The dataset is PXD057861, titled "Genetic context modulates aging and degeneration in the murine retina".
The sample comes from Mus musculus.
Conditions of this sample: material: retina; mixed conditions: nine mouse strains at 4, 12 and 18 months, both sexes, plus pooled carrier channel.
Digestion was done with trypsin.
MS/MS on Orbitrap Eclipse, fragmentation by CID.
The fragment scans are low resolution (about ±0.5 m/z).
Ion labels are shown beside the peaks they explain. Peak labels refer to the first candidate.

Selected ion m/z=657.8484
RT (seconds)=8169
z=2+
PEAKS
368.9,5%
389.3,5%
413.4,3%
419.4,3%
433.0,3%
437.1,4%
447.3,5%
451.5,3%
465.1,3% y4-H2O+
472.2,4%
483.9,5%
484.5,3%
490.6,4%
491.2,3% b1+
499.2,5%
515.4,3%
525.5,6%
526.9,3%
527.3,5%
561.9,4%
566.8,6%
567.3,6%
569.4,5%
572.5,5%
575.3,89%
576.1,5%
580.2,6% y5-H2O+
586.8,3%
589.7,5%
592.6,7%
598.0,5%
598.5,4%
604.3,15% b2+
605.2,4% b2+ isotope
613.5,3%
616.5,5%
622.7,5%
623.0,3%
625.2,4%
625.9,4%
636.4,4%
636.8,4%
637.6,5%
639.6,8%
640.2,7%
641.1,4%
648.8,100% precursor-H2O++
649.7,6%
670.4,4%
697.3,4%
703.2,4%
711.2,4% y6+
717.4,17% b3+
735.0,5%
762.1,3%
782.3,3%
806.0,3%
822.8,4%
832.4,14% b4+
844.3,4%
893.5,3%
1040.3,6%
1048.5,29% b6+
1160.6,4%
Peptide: [+304.2071]-WILDTDTF (confidence 0.95)
Modified residues: a TMTpro tag on the N-terminus
Formula: C56[13C]7H92N10[15N]2O18
Theoretical neutral mass: 1313.6828 Da
Error: -0.4 ppm
Intensity explained: 38%
Backbone bonds with an ion: 5 of 7
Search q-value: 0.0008
Protein match: SWI/SNF complex subunit SMARCC2 (Smarcc2, Q6PDG5)
Protein positions: 241-248
Organism: Mus musculus